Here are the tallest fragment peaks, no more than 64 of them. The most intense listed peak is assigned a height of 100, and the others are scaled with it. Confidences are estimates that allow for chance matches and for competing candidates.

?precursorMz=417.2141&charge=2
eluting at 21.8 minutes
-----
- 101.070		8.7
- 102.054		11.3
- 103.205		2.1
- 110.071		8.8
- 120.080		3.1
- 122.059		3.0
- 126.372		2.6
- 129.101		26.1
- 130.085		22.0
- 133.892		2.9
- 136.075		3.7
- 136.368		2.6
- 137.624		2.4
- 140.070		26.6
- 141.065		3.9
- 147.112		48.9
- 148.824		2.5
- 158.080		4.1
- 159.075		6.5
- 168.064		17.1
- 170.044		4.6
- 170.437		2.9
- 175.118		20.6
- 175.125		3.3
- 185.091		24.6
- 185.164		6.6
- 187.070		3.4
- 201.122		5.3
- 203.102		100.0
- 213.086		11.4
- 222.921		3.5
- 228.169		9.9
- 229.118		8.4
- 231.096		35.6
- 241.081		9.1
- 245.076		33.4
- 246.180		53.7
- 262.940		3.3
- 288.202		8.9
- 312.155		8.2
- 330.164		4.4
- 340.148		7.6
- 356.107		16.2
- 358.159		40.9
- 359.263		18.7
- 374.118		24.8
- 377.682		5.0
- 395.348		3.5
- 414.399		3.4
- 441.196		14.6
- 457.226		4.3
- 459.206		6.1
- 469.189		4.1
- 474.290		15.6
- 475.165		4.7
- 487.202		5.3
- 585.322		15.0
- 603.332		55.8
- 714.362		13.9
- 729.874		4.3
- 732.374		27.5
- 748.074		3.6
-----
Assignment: TEEDIVK
Conf.: 99%
Not ruled out: n/a
Modified residues: none
Chemical formula: C35H60N8O15
Mass error: -5.0 ppm
Matched intensity: 71%
Bond coverage: 6 of 6
Measured neutral mass: 832.414 Da
Explained peaks:
-----
- 101.070		8.7 ?
- 102.054		11.3 immonium E
- 103.205		2.1 ?
- 110.071		8.8 ?
- 120.080		3.1 ?
- 122.059		3.0 ?
- 126.372		2.6 ?
- 129.101		26.1 y1-H2O
- 130.085		22.0 y1-NH3
- 133.892		2.9 ?
- 136.075		3.7 ?
- 136.368		2.6 ?
- 137.624		2.4 ?
- 140.070		26.6 ?
- 141.065		3.9 ?
- 147.112		48.9 y1
- 148.824		2.5 ?
- 158.080		4.1 ?
- 159.075		6.5 ?
- 168.064		17.1 ?
- 170.044		4.6 ?
- 170.437		2.9 ?
- 175.118		20.6 ?
- 175.125		3.3 ?
- 185.091		24.6 ?
- 185.164		6.6 ?
- 187.070		3.4 ?
- 201.122		5.3 internal DI-CO
- 203.102		100.0 a2
- 213.086		11.4 b2-H2O
- 222.921		3.5 ?
- 228.169		9.9 y2-H2O
- 229.118		8.4 internal DI
- 231.096		35.6 b2
- 241.081		9.1 ?
- 245.076		33.4 internal ED
- 246.180		53.7 y2
- 262.940		3.3 ?
- 288.202		8.9 ?
- 312.155		8.2 ?
- 330.164		4.4 ?
- 340.148		7.6 internal EDI-H2O
- 356.107		16.2 internal EED-H2O
- 358.159		40.9 internal EDI
- 359.263		18.7 y3
- 374.118		24.8 internal EED
- 377.682		5.0 ?
- 395.348		3.5 ?
- 414.399		3.4 ?
- 441.196		14.6 ?
- 457.226		4.3 internal EDIV
- 459.206		6.1 ?
- 469.189		4.1 ?
- 474.290		15.6 y4
- 475.165		4.7 b4
- 487.202		5.3 internal EEDI
- 585.322		15.0 y5-H2O
- 603.332		55.8 y5
- 714.362		13.9 y6-H2O
- 729.874		4.3 ?
- 732.374		27.5 y6
- 748.074		3.6 ?
-----

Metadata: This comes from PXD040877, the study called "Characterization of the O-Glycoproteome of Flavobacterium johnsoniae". Sample organism: Flavobacterium johnsoniae UW101. Conditions of this sample: strain: UW101; material: soluble fraction; extract: SDS-PAGE gel bands, trypsin digest. The digestion used trypsin. These spectra were measured on Orbitrap Fusion Lumos.